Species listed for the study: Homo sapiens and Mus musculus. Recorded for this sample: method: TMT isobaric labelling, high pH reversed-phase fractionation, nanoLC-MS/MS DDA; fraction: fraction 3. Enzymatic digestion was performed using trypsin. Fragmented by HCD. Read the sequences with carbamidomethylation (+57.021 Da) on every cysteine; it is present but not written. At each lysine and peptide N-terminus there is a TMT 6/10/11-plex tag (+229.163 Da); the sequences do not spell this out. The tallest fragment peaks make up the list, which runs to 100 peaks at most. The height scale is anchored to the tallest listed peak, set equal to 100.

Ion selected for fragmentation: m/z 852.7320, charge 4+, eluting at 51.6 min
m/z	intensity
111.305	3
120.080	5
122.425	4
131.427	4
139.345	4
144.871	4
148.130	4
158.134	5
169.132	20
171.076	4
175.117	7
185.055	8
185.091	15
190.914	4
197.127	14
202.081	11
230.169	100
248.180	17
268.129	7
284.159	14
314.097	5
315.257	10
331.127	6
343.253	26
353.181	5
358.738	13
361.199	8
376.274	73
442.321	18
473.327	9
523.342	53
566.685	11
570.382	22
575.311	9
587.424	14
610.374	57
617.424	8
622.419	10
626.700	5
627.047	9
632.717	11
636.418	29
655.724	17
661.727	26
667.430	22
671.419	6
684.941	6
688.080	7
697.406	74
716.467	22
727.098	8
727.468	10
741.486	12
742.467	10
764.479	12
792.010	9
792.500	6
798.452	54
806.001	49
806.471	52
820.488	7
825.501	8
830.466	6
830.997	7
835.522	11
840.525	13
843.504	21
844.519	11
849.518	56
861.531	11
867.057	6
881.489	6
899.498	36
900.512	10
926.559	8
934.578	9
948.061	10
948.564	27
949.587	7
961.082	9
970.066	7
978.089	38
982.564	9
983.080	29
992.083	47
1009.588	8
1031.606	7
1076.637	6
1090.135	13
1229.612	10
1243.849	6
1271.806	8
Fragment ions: 376.274 (y(1)+), 523.342 (y(2)+), 610.374 (y(3)+), 697.406 (y(4)+), 798.452 (y(5)+), 899.498 (y(6)+), 1229.612 (y(9)+), 587.424 (b(1)+), 716.467 (b(2)+), 358.738 (b(2)++), 1271.806 (b(5)+), 636.418 (b(5)++), 684.941 (b(6)++), 741.486 (b(7)++), 806.001 (b(8)++), 849.518 (b(9)++), 566.685 (b(9)+++), 948.564 (b(11)++), 632.717 (b(11)+++), 992.083 (b(12)++), 661.727 (b(12)+++), 1090.135 (b(14)++), 727.098 (b(14)+++), 881.489 (y(6)-H2O+), 840.525 (b(9)-H2O++), 983.080 (b(12)-H2O++), 1031.606 (b(13)-H2O++), 169.132 (int(PV-CO)), 185.091 (int(SP)), 197.127 (int(PV)), 202.081 (int(SN)), 284.159 (int(SPV)), 120.080 (imm. F), 230.169 (intact tag)
Rank 1: KEPTKPLESPTSPVSNETTSSFK - 99%
Elemental formula: C140[13C]16H255N31[15N]4O48
Theoretical neutral mass: 3406.9007 Da
Intensity explained: 61%
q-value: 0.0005
Protein match: A-kinase anchor protein 12 (Akap12, Q9WTQ5)
Location: 262-284
Species: Mus musculus
Termini: one end was not made by the enzyme